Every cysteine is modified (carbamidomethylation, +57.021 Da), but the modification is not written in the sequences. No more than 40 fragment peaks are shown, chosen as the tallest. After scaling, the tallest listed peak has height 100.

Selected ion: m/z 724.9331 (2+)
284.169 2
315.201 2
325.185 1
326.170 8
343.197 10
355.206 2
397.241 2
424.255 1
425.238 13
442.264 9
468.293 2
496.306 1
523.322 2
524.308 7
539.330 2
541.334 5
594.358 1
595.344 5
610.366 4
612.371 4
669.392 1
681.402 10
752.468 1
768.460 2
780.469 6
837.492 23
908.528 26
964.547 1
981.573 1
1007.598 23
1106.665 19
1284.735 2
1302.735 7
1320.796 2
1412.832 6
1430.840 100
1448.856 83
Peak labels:
284.169  y2 +HK
355.206  y3 +A
468.293  y4 +L
539.330  y5 +A
610.366  y6 +A
681.402  y7 +A
780.469  y8 +V
837.492  y9 +G
908.528  y10 +A
1007.598  y11 +V
1106.665  y12 +V
1320.796  y13 +K(hib)
343.197  b2 +QK(hib)
442.264  b3 +V
541.334  b4 +V
612.371  b5 +A
669.392  b6 +G
768.460  b7 +V
981.573  b10 +AAA
325.185  b2-H2O
326.170  b2-NH3
424.255  b3-H2O
425.238  b3-NH3
523.322  b4-H2O
524.308  b4-NH3
594.358  b5-H2O
595.344  b5-NH3
964.547  b10-NH3
1284.735  b13-H2O
315.201  a2
1448.856  precursor
Top hit: QK(hib)VVAGVAAALAHK, highly likely
Modifications: hydroxyisobutyrylation on K2
Molecular formula: C65H113N19O18
Theoretical neutral mass: 1447.8511 Da
Error: +0.4 ppm
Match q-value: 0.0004
Precursor neutral mass: 1447.852 Da
Specificity: one end was not made by the enzyme
Order not shown by the fragments: H13-K14

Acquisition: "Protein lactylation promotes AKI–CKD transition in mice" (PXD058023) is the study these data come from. Sample origin: Mus musculus. Recorded for this sample: material: kidney. Digestion of the proteins employed trypsin. Instrument for these spectra: timsTOF Pro. Fragment m/z values are singly charged equivalents where a charge could be assigned, and as recorded otherwise.